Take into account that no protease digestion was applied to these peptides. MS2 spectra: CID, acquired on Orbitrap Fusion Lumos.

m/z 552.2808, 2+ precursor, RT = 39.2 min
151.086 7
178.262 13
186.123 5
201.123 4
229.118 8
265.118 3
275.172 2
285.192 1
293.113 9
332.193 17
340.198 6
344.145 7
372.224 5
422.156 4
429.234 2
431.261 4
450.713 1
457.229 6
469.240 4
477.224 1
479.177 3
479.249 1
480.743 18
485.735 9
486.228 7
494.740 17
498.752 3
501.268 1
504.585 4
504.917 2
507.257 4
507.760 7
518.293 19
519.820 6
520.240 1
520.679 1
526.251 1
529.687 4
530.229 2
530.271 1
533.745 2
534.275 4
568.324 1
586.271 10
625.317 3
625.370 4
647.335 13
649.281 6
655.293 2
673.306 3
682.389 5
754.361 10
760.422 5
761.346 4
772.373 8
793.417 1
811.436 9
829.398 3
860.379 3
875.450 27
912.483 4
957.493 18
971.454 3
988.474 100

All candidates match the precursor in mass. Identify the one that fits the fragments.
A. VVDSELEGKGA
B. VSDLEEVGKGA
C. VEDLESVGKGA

Option: C; peptide: VEDLESVGKGA. Match counts for b and y ions: 7 for A, 9 for B and 17 for C.

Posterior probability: 0.99
Ion assignments:
mz,ion
201.123,a2
229.118,b2
275.172,y3
285.192,internal VGK
332.193,y4
344.145,b3
372.224,internal SVGK
429.234,a4
431.261,y5
457.229,b4
479.249,b9^2
498.752,b10-H2O^2
501.268,y6-NH3
507.760,b10^2
518.293,y6
586.271,b5
647.335,y7
655.293,b6-H2O
673.306,b6
754.361,b7-H2O
760.422,y8
772.373,b7
829.398,b8
875.450,y9
957.493,b9
Likely interfering peptide: YEEGPGKNLP (2+, m/z 552.27): b2 293.113, b3 422.156, b4 479.177, y6 625.370, y7 682.389, b7 761.346, y8 811.436, b9 988.474